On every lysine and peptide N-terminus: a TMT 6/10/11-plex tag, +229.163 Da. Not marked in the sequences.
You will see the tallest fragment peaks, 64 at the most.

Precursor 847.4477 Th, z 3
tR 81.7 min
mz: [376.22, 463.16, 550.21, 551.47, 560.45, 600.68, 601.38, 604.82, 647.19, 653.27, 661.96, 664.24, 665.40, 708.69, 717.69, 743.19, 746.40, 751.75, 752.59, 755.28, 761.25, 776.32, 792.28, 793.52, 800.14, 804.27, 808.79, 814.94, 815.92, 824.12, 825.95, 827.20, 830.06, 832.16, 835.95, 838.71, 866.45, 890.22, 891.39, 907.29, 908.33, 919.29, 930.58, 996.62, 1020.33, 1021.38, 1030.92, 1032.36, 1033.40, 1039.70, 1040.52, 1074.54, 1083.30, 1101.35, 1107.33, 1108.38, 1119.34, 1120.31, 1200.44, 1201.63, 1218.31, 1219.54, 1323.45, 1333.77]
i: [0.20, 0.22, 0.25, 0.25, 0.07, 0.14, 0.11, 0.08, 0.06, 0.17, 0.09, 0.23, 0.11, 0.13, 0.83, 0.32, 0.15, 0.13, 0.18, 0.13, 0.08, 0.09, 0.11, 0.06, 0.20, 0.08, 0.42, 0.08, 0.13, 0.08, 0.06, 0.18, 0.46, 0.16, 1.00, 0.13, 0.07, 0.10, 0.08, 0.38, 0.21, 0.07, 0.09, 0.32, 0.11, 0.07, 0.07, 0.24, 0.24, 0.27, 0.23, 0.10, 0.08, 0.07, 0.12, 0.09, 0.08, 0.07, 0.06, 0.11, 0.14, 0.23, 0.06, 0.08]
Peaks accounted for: 717.69 b11++; 907.29 y6+; 1039.70 b17++; 550.21 y3+; 1032.36 b7+; 664.24 y4+; 463.16 y2+; 908.33 y6+ 13C; 376.22 y1+; 832.16 b5+; 600.68 b9-H2O++; 751.75 b12-H2O++; 755.28 y12++; 1107.33 y8+; 1020.33 y7+; 792.28 y5+; 665.40 y4+ 13C; 890.22 y6-NH3+; 1108.38 y8+ 13C; 661.96 y10++; 804.27 a5+; 761.25 b12++; 604.82 y9++; 1083.30 b18++; 1119.34 b8+; 1101.35 b8-H2O+; 1021.38 y7+ 13C; 1120.31 b8+ 13C; 919.29 b6+; 1200.44 b9-H2O+; 647.19 y4-NH3+
Rank 1: WTTVDSISVNTSLDQNSSK (prob. 0.99)
Chemical formula: C103[13C]8H180N26[15N]2O39
Theoretical neutral mass: 2539.3172 Da
Protein: Trinucleotide repeat-containing gene 6A protein (TNRC6A, Q8NDV7)
Organism: Homo sapiens
Precursor neutral mass: 2539.321 Da
Residues whose order the peaks leave open: W1-D5

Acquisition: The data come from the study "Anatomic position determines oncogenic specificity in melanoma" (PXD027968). The sample was obtained from Homo sapiens. The digestion used trypsin. Peptides were fragmented with CID and the spectra were recorded on Orbitrap Fusion Lumos. Fragments were measured at unit resolution, so match them within 0.5 m/z.